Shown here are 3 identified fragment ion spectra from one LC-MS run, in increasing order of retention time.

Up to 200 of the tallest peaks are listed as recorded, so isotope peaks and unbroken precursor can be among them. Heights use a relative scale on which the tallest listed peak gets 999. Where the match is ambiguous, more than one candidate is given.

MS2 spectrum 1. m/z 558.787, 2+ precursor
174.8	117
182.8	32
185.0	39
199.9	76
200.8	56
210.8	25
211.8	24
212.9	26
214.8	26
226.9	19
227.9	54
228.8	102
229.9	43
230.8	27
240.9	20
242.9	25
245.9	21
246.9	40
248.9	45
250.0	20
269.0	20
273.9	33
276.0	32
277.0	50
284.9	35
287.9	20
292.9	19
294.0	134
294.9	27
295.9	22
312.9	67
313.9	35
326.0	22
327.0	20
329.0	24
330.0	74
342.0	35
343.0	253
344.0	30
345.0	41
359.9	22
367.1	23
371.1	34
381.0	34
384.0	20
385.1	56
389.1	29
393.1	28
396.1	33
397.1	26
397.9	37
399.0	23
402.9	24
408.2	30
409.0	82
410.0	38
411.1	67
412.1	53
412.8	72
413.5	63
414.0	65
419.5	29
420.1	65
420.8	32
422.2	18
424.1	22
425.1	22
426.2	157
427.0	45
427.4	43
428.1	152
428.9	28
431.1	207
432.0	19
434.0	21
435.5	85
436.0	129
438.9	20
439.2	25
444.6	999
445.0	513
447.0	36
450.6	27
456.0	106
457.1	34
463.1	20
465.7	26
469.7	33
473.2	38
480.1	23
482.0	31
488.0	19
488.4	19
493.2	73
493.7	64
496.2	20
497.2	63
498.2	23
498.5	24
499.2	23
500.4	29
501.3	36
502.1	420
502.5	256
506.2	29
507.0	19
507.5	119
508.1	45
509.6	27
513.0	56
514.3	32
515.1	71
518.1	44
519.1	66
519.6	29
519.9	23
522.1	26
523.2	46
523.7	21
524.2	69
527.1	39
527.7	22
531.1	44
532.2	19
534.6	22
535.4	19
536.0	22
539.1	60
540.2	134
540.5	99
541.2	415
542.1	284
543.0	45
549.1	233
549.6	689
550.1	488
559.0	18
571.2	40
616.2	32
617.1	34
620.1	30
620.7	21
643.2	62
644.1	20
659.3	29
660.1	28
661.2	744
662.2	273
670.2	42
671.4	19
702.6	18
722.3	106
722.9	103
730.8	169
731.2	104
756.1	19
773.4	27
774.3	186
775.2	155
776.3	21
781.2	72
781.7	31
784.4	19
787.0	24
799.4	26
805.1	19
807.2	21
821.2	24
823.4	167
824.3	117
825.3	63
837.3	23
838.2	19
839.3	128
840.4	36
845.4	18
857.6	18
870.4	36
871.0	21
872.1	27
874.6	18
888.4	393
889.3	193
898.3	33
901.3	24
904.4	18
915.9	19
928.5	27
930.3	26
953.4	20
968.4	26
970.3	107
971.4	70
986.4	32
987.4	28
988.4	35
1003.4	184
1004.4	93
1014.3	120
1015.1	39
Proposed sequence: IN[+0.9840]NLTEHFK [98%]
Modified residues: deamidation on N2 | Protein match: Small ribosomal subunit protein uS15 (rpsO, B5ZW25) | Observed mass: 1115.559 Da
Assigned peaks: y2+ = 294.0 | y3+ = 431.1 | y5+ = 661.2 | y6+ = 774.3 | y7+ = 888.4 | y7++ = 444.6 | y8+ = 1003.4 | y8++ = 502.1 | b3+ = 343.0 | b4+ = 456.0 | b7+ = 823.4 | b8+ = 970.3 | y5-H2O+ = 643.2 | b3-NH3+ = 326.0 | b5-NH3+ = 540.2 | parent-H2O++ = 549.6 | y3+ isotope = 432.0 | b4+ isotope = 457.1 | y5+ isotope = 662.2 | y7+ isotope = 889.3 | b8+ isotope = 971.4 | y8+ isotope = 1004.4

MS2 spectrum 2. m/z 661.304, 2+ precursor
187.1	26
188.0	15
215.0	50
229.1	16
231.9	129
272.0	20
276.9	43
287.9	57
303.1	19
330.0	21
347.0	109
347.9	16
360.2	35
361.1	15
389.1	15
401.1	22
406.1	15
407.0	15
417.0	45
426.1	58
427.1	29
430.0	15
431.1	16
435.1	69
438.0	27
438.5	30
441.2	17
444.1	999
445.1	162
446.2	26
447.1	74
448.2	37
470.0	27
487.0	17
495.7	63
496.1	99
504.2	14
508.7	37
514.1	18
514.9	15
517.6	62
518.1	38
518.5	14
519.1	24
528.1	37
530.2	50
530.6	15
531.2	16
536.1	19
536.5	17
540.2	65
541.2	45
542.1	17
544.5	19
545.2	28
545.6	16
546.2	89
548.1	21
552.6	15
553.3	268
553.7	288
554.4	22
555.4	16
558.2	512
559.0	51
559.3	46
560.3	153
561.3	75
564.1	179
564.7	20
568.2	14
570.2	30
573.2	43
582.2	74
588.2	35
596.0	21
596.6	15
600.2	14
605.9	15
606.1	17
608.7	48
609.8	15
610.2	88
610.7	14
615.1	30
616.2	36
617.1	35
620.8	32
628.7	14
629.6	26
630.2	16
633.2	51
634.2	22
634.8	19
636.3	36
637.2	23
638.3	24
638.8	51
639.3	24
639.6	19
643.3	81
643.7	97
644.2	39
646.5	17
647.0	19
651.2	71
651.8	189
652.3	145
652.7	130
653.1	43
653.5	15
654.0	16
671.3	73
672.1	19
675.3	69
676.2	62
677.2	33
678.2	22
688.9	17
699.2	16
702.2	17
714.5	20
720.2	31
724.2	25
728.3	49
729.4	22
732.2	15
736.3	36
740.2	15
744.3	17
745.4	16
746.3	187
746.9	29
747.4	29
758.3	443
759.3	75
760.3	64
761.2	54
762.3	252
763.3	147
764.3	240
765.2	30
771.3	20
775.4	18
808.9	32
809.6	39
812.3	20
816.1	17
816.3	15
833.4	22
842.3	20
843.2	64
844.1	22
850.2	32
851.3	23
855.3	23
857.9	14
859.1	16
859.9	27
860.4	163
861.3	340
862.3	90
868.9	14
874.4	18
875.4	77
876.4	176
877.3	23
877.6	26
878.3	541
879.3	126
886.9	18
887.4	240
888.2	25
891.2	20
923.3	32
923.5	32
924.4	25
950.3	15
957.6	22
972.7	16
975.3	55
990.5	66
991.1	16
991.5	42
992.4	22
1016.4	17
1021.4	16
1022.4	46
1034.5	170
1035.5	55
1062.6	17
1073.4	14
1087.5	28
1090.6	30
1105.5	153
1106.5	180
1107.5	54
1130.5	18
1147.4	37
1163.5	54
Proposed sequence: SAEFESLNPN[+0.9840]GR [90%]
Modified residues: deamidation on N10 | Protein match: Glutathione S-transferase (HLI17_30350, A0A7Y2RAQ1) | Observed mass: 1320.593 Da
Assigned peaks: y2+ = 231.9 | y4+ = 444.1 | y5+ = 558.2 | y6+ = 671.3 | y7+ = 758.3 | y8+ = 887.4 | y9+ = 1034.5 | y10+ = 1163.5 | b4+ = 435.1 | b5+ = 564.1 | b6+ = 651.2 | b7+ = 764.3 | b8+ = 878.3 | b9+ = 975.3 | b11+ = 1147.4 | y2-NH3+ = 215.0 | y3-NH3+ = 330.0 | y4-H2O+ = 426.1 | y5-H2O+ = 540.2 | b5-H2O+ = 546.2 | b6-H2O+ = 633.2 | b7-H2O+ = 746.3 | b8-H2O+ = 860.4 | b8-NH3+ = 861.3 | parent-H2O++ = 652.3 | y4+ isotope = 445.1 | y5+ isotope = 559.0 | b6-H2O+ isotope = 634.2 | y7+ isotope = 759.3 | b7+ isotope = 765.2 | b8-NH3+ isotope = 862.3 | b8+ isotope = 879.3 | y8+ isotope = 888.2 | y9+ isotope = 1035.5

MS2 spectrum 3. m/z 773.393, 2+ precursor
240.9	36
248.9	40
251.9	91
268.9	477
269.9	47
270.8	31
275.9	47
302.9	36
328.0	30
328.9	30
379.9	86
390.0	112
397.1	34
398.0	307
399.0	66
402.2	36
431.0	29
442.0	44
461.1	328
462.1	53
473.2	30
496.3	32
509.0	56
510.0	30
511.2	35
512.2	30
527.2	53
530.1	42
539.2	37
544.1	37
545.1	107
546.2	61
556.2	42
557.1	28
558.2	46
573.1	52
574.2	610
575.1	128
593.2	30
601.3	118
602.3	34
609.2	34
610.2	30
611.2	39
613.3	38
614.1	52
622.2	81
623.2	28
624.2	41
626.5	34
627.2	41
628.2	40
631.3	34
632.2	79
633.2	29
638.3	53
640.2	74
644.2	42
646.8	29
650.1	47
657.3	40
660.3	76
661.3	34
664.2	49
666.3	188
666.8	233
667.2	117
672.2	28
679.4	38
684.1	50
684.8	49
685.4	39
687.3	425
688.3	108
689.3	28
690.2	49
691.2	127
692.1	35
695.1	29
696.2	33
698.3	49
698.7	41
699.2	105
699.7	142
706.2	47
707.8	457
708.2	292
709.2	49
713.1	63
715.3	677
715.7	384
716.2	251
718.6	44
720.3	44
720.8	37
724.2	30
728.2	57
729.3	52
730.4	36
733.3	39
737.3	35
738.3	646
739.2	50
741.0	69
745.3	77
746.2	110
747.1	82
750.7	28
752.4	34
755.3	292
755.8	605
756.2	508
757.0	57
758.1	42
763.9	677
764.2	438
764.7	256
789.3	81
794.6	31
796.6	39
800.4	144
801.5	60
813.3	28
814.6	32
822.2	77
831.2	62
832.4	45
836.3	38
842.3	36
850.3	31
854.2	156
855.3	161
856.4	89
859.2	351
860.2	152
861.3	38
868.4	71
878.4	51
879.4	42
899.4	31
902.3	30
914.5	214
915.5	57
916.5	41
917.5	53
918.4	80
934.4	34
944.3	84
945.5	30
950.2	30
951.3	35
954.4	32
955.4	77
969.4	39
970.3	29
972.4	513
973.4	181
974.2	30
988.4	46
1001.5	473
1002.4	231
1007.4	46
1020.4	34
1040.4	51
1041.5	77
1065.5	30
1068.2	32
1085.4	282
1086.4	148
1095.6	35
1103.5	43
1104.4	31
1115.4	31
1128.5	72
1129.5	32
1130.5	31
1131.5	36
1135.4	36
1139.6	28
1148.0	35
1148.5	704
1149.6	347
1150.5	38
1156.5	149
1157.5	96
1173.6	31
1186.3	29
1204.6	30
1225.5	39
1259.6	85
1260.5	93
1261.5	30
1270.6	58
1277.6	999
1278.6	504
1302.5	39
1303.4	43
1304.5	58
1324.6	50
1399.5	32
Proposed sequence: MHEFSNLILANTR [99%]
Modified residues: none | Observed mass: 1544.771 Da
Assigned peaks: y3+ = 390.0 | y4+ = 461.1 | y5+ = 574.2 | y6+ = 687.3 | y7+ = 800.4 | y8+ = 914.5 | y9+ = 1001.5 | y10+ = 1148.5 | y11+ = 1277.6 | y12++ = 707.8 | b2+ = 268.9 | b3+ = 398.0 | b4+ = 545.1 | b5+ = 632.2 | b6+ = 746.2 | b7+ = 859.2 | b8+ = 972.4 | b9+ = 1085.4 | b10+ = 1156.5 | b11+ = 1270.6 | y5-H2O+ = 556.2 | y10-NH3+ = 1131.5 | y11-H2O+ = 1259.6 | y11-NH3+ = 1260.5 | b4-H2O+ = 527.2 | b6-H2O+ = 728.2 | b7-NH3+ = 842.3 | b8-H2O+ = 954.4 | b8-NH3+ = 955.4 | parent-H2O++ = 764.2 | b3+ isotope = 399.0 | y4+ isotope = 462.1 | y5+ isotope = 575.1 | b5+ isotope = 633.2 | y6+ isotope = 688.3 | y7+ isotope = 801.5 | b7+ isotope = 860.2 | y8+ isotope = 915.5 | b8+ isotope = 973.4 | y9+ isotope = 1002.4 | b9+ isotope = 1086.4 | y10+ isotope = 1149.6 | b10+ isotope = 1157.5 | y11-NH3+ isotope = 1261.5 | y11+ isotope = 1278.6

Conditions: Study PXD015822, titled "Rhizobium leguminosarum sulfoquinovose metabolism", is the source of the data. Sample organism: Rhizobium cf. leguminosarum. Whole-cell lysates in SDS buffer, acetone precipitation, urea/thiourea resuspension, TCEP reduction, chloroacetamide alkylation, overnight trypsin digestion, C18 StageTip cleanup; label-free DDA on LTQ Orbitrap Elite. The sample: material: whole cell lysate; treatment: sulfoquinovose. Peptides were produced with trypsin as the protease. Instrument: LTQ Orbitrap Elite; fragmentation: CID. MS2 resolution: low (0.5 m/z tolerance).